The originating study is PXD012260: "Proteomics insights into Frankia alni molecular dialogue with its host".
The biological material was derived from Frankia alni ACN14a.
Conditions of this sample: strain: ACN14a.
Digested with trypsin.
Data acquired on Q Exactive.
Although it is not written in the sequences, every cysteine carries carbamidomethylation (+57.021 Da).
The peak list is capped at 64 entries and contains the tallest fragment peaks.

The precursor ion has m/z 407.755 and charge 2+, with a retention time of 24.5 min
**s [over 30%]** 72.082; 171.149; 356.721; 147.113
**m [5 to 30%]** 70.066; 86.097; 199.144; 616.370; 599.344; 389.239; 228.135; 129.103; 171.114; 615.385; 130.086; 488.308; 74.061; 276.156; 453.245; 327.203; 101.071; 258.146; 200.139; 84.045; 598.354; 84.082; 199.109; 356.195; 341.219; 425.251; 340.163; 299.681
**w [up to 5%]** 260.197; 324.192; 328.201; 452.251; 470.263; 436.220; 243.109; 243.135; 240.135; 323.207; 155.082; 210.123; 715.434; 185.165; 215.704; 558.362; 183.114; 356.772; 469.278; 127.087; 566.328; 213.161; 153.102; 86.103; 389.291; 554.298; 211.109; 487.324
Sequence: VVQVLEK
Probability correct: 0.99
Molecular formula: C37H67N9O11; Calculated monoisotopic mass: 813.4960 Da; Share of listed intensity explained: 70%; Backbone bonds with an ion: 6 of 6; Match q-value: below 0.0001; Protein match: Small ribosomal subunit protein uS17 (rpsQ, Q0RRR2); Protein positions: 97-103; Neutral mass: 813.495 Da
Fragment annotation:
72.082	immonium V
84.045	immonium E-H2O
84.082	immonium K-NH3
86.097	immonium L/I
101.071	immonium Q
129.103	y1-H2O+
130.086	y1-NH3+
147.113	y1+
171.149	a2+
185.165	internal-VL-CO
199.144	b2+
200.139	internal-VQ-CO
213.161	internal-VL
228.135	internal-VQ
243.135	internal-LE
258.146	y2-H2O+
276.156	y2+
299.681	y5-H2O++
327.203	b3+
341.219	internal-QVL
389.239	y3+
470.263	internal-QVLE
488.308	y4+
598.354	y5-H2O+
599.344	y5-NH3+
616.370	y5+
715.434	y6+
Likely co-fragmented peptide: TPGANIIK (2+, m/z 407.25): b2+ 199.109, y2+ 260.197, y4+ 487.324, b6+ 554.298, y5+ 558.362, y6+ 615.385